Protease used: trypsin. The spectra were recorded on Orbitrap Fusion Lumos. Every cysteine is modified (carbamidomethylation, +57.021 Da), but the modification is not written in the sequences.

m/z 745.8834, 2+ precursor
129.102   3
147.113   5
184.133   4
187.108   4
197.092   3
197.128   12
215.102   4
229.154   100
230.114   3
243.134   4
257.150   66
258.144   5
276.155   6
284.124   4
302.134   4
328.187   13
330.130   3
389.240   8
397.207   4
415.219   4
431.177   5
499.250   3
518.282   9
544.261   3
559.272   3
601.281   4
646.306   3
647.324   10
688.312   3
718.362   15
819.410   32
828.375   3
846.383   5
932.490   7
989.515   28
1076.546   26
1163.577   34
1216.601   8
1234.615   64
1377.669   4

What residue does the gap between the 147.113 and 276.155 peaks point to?
Between the peaks lies a gap of 129.042, matching glutamate (E), for which the residue mass is 129.043.

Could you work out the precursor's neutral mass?
Taking the proton mass 1.00728 off the m/z and then multiplying by 2 gives 1489.752 Da.

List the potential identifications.
1. IE[Methyl]ASSGLTAEEIEK: high, 90%

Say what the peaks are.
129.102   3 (y1-18)
147.113   5 (y1)
184.133   4 (unknown)
187.108   4 (int(E[Methyl]A-28))
197.092   3 (int(E[Methyl]A-18))
197.128   12 (unknown)
215.102   4 (int(E[Methyl]A))
229.154   100 (a2)
230.114   3 (unknown)
243.134   4 (int(EI))
257.150   66 (b2)
258.144   5 (y2-18)
276.155   6 (y2)
284.124   4 (int(E[Methyl]AS-18))
302.134   4 (int(E[Methyl]AS))
328.187   13 (b3)
330.130   3 (int(AEE))
389.240   8 (y3)
397.207   4 (b4-18)
415.219   4 (b4)
431.177   5 (int(TAEE))
499.250   3 (unknown)
518.282   9 (y4)
544.261   3 (unknown)
559.272   3 (b6)
601.281   4 (unknown)
646.306   3 (unknown)
647.324   10 (y5)
688.312   3 (unknown)
718.362   15 (y6)
819.410   32 (y7)
828.375   3 (unknown)
846.383   5 (unknown)
932.490   7 (y8)
989.515   28 (y9)
1076.546   26 (y10)
1163.577   34 (y11)
1216.601   8 (y12-18)
1234.615   64 (y12)
1377.669   4 (y13)